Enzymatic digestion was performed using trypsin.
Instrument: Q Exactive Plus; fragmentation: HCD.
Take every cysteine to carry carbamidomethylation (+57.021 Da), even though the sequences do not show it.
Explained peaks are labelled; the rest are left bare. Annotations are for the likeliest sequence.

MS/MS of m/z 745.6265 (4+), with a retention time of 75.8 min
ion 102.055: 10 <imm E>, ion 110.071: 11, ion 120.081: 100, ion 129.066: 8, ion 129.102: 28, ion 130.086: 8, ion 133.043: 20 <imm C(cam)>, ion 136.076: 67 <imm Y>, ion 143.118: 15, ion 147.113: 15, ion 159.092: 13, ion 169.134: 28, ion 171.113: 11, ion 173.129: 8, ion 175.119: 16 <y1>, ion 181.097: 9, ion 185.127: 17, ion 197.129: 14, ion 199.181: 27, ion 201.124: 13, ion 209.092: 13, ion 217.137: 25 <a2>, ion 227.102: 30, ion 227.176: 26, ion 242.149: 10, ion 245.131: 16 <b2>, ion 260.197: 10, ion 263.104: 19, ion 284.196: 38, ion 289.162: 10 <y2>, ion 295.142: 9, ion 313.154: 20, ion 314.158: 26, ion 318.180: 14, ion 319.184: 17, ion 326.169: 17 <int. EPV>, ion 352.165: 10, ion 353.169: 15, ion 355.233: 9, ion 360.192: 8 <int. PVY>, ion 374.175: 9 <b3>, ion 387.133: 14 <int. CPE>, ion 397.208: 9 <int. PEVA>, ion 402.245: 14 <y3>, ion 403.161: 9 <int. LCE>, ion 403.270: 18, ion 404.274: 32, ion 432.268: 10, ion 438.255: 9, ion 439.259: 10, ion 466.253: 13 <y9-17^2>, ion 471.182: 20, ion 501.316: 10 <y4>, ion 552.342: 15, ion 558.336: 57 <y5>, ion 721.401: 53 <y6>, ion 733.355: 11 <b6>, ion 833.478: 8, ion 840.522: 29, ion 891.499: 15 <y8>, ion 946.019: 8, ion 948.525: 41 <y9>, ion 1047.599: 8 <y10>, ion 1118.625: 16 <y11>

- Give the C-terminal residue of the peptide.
  Arginine (R).

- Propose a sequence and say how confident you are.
  LMEPVYLCEIQCPEVAVGGIYGVLNR (confidence 0.99)

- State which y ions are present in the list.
  y1, y2, y3, y4, y5, y6, y8, y9, y10 and y11.

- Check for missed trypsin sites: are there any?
  There are none.